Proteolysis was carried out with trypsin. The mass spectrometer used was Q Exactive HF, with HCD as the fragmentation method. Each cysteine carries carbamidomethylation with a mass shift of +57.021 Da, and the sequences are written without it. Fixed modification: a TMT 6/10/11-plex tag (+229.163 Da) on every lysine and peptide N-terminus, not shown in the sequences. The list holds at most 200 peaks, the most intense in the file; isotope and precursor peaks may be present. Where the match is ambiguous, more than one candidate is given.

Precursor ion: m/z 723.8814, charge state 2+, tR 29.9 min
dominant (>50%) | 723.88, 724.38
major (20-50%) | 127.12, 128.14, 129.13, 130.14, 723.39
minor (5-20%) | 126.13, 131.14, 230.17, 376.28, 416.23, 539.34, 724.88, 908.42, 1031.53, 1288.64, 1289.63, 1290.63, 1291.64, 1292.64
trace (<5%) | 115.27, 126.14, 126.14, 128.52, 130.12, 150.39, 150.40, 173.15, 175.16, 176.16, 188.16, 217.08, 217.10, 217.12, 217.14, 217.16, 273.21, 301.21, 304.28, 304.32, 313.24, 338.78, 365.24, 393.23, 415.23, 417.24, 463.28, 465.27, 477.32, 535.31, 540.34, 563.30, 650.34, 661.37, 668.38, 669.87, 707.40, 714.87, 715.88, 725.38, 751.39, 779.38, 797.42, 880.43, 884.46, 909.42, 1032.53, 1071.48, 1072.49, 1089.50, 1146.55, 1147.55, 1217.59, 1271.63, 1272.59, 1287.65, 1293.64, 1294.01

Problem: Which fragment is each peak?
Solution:
tag reporter 126.13
tag reporter 127.12
tag reporter 128.14
tag reporter 129.13
tag reporter 130.14
tag reporter 131.14
int(SE) 217.08
whole tag 230.17
a1 273.21
b1 301.21
y1 376.28
b2 416.23
b2 isotope 417.24
a3 535.31
y2 539.34
y2 isotope 540.34
b3 563.30
b4 650.34
y3 668.38
p-H2O^2+ 714.87
p^2+ 723.88
p^2+ isotope 724.38
p^2+ 2nd isotope 724.88
p^2+ 3rd isotope 725.38
a5 751.39
b5 779.38
y4 797.42
y5 884.46
b6 908.42
b6 isotope 909.42
y6 1031.53
y6 isotope 1032.53
b7 1071.48
b7 isotope 1072.49
y7 1146.55
y7 isotope 1147.55

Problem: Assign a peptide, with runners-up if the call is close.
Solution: ADFSEEYK
Certainty: 99%
Alternative assignments: -

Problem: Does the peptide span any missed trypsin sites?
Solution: Missed cleavages: none.